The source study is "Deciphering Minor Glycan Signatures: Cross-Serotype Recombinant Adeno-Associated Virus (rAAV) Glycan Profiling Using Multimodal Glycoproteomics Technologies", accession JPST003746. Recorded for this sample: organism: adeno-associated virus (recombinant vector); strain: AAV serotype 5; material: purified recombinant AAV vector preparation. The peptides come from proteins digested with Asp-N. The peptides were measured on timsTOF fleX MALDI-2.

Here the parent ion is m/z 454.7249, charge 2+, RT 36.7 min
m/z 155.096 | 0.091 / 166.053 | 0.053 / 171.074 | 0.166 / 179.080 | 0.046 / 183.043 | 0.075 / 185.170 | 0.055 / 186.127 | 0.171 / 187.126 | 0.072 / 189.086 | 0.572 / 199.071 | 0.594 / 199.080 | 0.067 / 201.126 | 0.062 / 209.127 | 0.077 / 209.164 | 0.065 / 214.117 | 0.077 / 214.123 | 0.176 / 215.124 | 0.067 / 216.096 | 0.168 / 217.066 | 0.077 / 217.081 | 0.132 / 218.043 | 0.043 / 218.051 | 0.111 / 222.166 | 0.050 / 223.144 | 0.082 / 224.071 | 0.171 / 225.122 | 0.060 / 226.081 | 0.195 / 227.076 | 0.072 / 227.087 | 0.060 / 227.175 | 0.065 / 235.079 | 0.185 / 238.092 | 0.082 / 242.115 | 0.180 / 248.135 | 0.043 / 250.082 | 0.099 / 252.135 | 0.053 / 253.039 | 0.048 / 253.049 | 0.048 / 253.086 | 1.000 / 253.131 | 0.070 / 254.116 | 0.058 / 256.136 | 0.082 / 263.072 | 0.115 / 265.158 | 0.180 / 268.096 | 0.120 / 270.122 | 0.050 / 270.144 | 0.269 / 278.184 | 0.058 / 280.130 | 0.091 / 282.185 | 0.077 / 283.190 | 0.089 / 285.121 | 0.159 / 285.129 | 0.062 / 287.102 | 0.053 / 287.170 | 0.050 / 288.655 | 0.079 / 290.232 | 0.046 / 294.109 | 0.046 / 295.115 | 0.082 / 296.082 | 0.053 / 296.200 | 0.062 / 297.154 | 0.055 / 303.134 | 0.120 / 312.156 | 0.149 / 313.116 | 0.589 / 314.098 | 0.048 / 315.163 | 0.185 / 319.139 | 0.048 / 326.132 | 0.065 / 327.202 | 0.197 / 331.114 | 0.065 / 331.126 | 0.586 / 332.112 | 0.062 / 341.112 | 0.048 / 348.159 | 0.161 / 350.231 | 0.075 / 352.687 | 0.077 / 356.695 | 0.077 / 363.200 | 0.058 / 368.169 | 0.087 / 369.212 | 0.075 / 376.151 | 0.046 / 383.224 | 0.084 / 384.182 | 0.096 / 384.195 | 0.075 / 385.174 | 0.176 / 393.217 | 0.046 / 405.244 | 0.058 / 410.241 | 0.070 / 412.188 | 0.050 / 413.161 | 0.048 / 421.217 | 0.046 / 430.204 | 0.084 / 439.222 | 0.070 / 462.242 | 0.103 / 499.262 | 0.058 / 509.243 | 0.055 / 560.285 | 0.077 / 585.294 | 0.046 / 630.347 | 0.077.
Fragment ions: 166.053 y1 | 253.086 y2 | 217.081 b2 | 331.126 b3 | 235.079 y2-H2O | 348.159 y3-H2O | 199.071 b2-H2O | 313.116 b3-H2O | 314.098 b3-NH3 | 412.188 b4-H2O | 413.161 b4-NH3 | 189.086 a2 | 303.134 a3 | 327.202 int NVI
Candidates, best first:
#1 DTNVILSM(ox): confident, 98%
Modified residues: oxidation on M8
Calculated monoisotopic mass: 907.4321 Da
Intensity explained: 37%
Cleavages seen: 4 of 7
Precursor neutral mass: 907.435 Da